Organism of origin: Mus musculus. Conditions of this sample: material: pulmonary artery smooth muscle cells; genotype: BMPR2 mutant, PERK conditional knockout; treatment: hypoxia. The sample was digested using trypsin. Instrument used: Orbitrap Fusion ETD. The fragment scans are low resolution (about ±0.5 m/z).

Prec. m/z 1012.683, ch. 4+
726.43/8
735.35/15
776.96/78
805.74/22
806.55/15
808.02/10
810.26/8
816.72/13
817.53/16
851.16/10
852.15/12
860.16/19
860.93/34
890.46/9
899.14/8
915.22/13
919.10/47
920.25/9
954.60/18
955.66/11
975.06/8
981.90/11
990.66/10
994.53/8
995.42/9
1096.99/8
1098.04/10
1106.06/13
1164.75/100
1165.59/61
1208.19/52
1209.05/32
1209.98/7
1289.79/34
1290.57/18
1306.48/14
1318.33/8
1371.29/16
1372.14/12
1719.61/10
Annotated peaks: 726.43 (y13++); 735.35 (b13++); 776.96 (y21+++); 805.74 (y22+++); 810.26 (y15++); 816.72 (b14++); 860.16 (y23+++ or b15++); 890.46 (y16++); 919.10 (y17++); 954.60 (y18++); 1096.99 (b19-H2O++); 1106.06 (b19++); 1164.75 (y21++); 1208.19 (y22++); 1289.79 (y23++); 1306.48 (b12); 1371.29 (y24++); 1719.61 (b15)
Possible sequences: {"HYSPLC[+57.0215]GSDGTMYYSPC[+57.0215]YAGC[+57.0215]PADAETDLGGQKVYR as its M+1 isotope": 0.90}
Modified residues: carbamidomethylation on C6, carbamidomethylation on C17 and carbamidomethylation on C21 | Formula: C173H252N46O59S4 | Theoretical neutral mass: 4045.7016 Da | Organism: Mus musculus | Precursor neutral mass: 4046.703 Da (M+1 peak) | Order not shown by the fragments: H1-M12, P16-Y18, P22-A23, D24-R36